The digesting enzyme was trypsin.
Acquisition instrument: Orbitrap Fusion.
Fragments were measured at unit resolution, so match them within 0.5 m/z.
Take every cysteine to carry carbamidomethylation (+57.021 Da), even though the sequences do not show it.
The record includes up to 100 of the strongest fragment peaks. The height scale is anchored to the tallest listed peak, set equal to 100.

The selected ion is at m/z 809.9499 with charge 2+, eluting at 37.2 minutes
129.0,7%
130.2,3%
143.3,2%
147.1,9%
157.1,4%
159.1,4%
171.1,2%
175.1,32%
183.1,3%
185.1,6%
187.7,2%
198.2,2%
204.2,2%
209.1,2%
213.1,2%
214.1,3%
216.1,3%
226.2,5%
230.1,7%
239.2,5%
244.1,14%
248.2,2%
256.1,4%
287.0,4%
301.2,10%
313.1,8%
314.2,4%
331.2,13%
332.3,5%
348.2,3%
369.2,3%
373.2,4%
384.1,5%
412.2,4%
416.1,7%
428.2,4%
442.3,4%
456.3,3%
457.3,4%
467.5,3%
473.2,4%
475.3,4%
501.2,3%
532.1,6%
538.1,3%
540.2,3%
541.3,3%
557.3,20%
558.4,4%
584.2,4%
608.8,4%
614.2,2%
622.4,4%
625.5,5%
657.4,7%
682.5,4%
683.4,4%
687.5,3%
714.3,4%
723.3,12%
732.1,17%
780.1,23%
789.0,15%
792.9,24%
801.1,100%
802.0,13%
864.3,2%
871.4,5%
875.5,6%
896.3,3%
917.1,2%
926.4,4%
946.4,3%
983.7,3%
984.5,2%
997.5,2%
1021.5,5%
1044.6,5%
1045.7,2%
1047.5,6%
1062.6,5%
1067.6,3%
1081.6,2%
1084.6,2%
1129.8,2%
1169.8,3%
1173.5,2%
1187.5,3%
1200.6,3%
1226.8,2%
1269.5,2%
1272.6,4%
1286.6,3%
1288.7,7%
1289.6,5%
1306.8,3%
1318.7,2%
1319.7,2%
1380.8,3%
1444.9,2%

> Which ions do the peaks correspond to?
{"y(1) +R": 175.1, "y(2) +R": 331.2, "y(9)": 1062.6, "b(2) +VR": 256.1, "b(3) +W": 442.3, "b(4) +D": 557.3, "b(11)": 1288.7, "b(12) +R": 1444.9, "b(12)++": 723.3, "y(3)-H2O": 428.2, "y(9)-H2O": 1044.6, "b(2)-NH3": 239.2, "b(4)-NH3": 540.2, "precursor-H2O++": 801.1, "Imm-W": 159.1, "b(4) M+1": 558.4, "b(11) M+1": 1289.6}

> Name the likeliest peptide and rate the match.
VRWDLPAHVVDRR
Match probability: 99%

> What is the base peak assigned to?
m/z 801.1 is labelled precursor-H2O++, which refers to the whole peptide after loss of water.

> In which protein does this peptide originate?
Methionyl-tRNA formyltransferase (fmt, A0QWU2), residues 212 to 224.

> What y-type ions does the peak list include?
y1, y2 and y9.